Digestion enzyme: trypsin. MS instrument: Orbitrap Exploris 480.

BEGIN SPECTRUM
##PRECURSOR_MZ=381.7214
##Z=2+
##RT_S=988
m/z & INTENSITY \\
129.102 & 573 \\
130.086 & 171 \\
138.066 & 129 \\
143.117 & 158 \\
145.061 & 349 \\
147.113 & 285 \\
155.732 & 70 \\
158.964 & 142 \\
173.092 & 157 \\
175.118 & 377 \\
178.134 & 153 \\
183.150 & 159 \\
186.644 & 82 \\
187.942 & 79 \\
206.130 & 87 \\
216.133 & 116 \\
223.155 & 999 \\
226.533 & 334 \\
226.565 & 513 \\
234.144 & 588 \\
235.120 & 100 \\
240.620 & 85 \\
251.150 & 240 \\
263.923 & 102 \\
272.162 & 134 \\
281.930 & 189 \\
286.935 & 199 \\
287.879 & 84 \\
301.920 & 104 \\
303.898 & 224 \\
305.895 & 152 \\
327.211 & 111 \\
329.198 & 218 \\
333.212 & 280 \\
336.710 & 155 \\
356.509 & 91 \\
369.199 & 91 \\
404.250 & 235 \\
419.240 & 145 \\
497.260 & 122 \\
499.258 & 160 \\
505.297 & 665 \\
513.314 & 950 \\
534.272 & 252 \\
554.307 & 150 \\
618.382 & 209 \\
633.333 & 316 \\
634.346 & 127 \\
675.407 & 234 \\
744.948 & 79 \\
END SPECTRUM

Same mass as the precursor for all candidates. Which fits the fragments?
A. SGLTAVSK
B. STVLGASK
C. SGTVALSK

Which one? A, SGLTAVSK.

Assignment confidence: very high, 99%
Peak assignments:
ion	m/z
y1-H2O	129.102
y1-NH3	130.086
b2	145.061
y1	147.113
y2-H2O	216.133
y2	234.144
internal GLT	272.162
y7-H2O^2	329.198
y3	333.212
y4	404.250
y5	505.297
y6	618.382
y7	675.407